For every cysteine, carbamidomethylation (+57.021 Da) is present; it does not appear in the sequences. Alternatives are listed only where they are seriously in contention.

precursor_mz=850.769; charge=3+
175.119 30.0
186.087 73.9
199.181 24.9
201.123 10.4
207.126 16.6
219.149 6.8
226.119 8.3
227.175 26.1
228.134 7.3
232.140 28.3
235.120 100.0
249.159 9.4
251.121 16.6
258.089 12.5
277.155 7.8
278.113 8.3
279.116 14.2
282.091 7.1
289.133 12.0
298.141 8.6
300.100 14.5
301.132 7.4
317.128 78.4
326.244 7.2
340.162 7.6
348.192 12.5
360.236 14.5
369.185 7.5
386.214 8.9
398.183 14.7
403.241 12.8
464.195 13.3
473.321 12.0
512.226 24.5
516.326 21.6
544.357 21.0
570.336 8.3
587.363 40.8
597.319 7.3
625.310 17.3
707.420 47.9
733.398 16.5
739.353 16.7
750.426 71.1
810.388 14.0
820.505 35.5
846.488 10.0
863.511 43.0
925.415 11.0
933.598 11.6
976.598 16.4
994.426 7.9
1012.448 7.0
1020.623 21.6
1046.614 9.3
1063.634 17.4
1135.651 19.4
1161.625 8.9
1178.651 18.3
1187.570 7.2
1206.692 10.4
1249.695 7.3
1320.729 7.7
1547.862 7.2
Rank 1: none found

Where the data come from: Digestion enzyme: trypsin. How were the ions fragmented? By HCD.